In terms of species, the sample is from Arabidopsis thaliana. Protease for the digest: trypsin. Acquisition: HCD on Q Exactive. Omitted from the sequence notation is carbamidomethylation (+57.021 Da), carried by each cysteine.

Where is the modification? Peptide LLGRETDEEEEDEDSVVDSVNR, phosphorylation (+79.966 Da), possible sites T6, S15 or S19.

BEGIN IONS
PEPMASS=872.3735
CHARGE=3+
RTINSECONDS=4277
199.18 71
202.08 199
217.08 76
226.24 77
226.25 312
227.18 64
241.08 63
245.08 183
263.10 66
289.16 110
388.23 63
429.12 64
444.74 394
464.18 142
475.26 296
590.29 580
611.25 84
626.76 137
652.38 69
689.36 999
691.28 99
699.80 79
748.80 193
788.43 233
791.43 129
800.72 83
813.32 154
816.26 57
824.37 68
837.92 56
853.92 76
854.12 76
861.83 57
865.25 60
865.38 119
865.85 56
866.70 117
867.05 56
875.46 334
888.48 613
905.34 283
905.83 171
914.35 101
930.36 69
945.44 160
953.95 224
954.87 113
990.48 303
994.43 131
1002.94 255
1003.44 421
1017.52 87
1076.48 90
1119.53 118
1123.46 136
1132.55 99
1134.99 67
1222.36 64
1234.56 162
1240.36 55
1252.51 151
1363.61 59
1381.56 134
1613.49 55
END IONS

Site assignment: T6 (LLGRET[+79.9663]DEEEEDEDSVVDSVNR). Checked against b12^2 at 748.80, y8 at 875.46 and y9 at 990.48: T6 fits, no fit for S15. T6 fits y5 at 590.29, y6 at 689.36 and y8 at 875.46; the alternative, S19, fails to.

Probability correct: 0.99
Peaks accounted for: 689.36 [y6] | 590.29 [y5] | 875.46 [y8] | 990.48 [y9] | 475.26 [y4] | 905.34 [b15-H2O^2] | 788.43 [y7] | 748.80 [b12^2] | 245.08 [internal-DE] | 905.83 [b15-NH3^2] | 1234.56 [y11] | 813.32 [b13^2] | 1252.51 [b10] | 626.76 [b10^2] | 1123.46 [b9] | 1381.56 [b11] | 994.43 [b8] | 865.38 [b7] | 1119.53 [y10] | 866.70 [prec-NH3^3] | 954.87 [b16-H2O^2] | 289.16 [y2] | 914.35 [b15^2] | 691.28 [b11^2] | 699.80 [b12-H3PO4^2] | 217.08 [internal-DE-CO] | 199.18 [a2] | 652.38 [b6-H3PO4] | 227.18 [b2] | 388.23 [y3] | 1363.61 [y12] | 861.83 [b14-H2O^2]